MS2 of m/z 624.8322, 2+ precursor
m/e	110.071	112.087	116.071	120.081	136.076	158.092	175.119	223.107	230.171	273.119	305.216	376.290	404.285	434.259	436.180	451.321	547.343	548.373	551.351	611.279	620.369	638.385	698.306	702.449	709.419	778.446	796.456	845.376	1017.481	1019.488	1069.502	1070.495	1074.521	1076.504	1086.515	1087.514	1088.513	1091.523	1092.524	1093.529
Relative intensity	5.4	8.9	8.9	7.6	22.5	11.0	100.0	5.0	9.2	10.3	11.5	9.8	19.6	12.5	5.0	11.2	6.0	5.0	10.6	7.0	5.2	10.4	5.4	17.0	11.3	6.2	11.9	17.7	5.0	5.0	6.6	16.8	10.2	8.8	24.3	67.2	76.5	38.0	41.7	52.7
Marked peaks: 175.119 is y1+, 136.076 is Imm-Y, 404.285 is b1+, 845.376 is y7+, 796.456 is b5+, 305.216 is tag ion, 709.419 is b4+, 158.092 is y1-NH3+, 551.351 is b2+, 638.385 is b3+, 273.119 is y2-NH3+, 376.290 is a1+, 112.087 is Imm-R-NH3, 120.081 is Imm-F, 611.279 is y5+, 778.446 is b5-H2O+, 698.306 is y6+, 620.369 is b3-H2O+, 436.180 is y3-NH3+
Peptide call: (+304.21)-VFSASYDR (prob. 0.99)
Modifications: a TMTpro tag on the N-terminus | Precursor error: +2.2 ppm | Explained intensity: 40% | Bond coverage: 6 of 7 | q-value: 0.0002 | Source protein: E3 ubiquitin-protein ligase TRAF7 (TRAF7, Q6Q0C0) | Organism: Homo sapiens | Stretches of unproven order: Y6-D7

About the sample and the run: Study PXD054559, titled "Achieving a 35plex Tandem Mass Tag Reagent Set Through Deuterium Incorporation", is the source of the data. Species of origin: Homo sapiens. Proteolysis was carried out with trypsin. Fragmented using HCD.